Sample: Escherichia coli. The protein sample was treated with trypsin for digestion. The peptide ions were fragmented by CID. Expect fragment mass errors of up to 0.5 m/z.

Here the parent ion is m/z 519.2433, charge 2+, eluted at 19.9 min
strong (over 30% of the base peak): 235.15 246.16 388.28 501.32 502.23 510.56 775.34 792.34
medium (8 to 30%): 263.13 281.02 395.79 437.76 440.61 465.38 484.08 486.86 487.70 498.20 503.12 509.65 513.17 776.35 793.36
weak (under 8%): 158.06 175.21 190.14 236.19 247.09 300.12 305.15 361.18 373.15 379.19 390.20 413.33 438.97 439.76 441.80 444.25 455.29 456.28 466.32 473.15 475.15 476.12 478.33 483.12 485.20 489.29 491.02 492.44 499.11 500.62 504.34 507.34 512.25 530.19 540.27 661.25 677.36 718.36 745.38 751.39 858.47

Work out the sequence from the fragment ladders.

For precursor m/z 519.2433 and charge 2+: neutral mass 1036.472 Da.

Series: y; read from: C-terminus; start: water plus a proton (19.018):
y1 175.21: +156.19 = R
y2 246.16: +70.95 = A
y3 361.18: +115.02 = D
y4 498.20: +137.02 = H
y5 661.25: +163.05 = Y
y6 718.36: +57.11 = G
y7 775.34: +56.98 = G
Step from the last y ion to MH+: 262.14 = a gap consistent with D + F, or D + M(+15.99), or M + M, or V + Y

The b-ion series, read from the N-terminus, with a start of 1.007 (one proton):
b2 263.13: +262.12 = a gap consistent with D + F, or D + M(+15.99), or M + M, or V + Y
b 540.27: +277.14 = a gap consistent with N + Y
b 677.36: +137.09 = H
b 792.34: +114.98 = D
Between the last b ion and the whole peptide (MH+ - H2O): 227.13 = a gap consistent with A + R, or K/Q + V, or L/I + N

These singly charged ions give only part of the sequence: <gap 262.12>GGYHDAR.

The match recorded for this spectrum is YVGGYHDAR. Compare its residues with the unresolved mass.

The gap of 262.12 is YV, calculated 262.132.
Its calculated mass is 1036.473 Da, and the precursor gives 1036.472.

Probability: 99%
Labelled peaks: 158.06 y1-NH3, 175.21 y1, 235.15 a2, 246.16 y2, 263.13 b2, 361.18 y3, 388.28 y7^2+, 437.76 y8^2+, 498.20 y4, 499.11 y4 13C, 510.56 precursor-H2O^2+, 512.25 a5, 540.27 b5, 661.25 y5, 677.36 b6, 718.36 y6, 775.34 y7, 776.35 y7 13C, 792.34 b7, 793.36 b7 13C